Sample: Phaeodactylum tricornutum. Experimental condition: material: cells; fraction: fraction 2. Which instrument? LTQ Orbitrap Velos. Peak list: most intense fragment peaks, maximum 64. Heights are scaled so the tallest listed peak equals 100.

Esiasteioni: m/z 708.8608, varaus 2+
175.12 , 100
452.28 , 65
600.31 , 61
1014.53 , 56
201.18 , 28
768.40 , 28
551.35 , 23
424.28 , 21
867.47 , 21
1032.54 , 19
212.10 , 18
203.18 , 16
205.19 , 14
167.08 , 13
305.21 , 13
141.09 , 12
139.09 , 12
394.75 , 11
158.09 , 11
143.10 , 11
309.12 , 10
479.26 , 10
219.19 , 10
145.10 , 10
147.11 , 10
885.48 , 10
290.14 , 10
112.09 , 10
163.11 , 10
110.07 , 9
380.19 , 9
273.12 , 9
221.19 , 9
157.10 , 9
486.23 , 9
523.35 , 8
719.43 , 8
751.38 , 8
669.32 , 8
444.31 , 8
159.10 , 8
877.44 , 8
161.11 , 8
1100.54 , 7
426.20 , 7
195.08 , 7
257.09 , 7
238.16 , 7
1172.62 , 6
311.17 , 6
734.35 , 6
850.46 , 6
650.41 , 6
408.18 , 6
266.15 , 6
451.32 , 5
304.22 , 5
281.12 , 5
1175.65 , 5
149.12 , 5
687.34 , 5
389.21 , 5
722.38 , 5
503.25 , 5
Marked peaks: 112.09 = Imm-R-NH3; 158.09 = y(1)-NH3; 175.12 = y(1); 212.10 = int(PN); 273.12 = y(2)-NH3; 290.14 = y(2); 305.21 = intact tag; 311.17 = int(PNV); 389.21 = y(3); 424.28 = a(1); 426.20 = int(PNVD); 452.28 = b(1); 486.23 = y(4)-NH3; 503.25 = y(4); 523.35 = a(2); 551.35 = b(2); 600.31 = y(5); 650.41 = b(3); 669.32 = y(6)-H3PO4; 719.43 = b(4)-H3PO4; 768.40 = y(7)-H3PO4; 867.47 = y(8)-H3PO4
Possible identities: {"[iTRAQ8plex]-FVVS[Phospho]PNVDR": 0.99}
Calculated monoisotopic mass: 1415.7117 Da; Precursor error: -3.3 ppm; Share of listed intensity explained: 51%; Bond coverage: 8 of 8; Order not fixed by the main ion series: none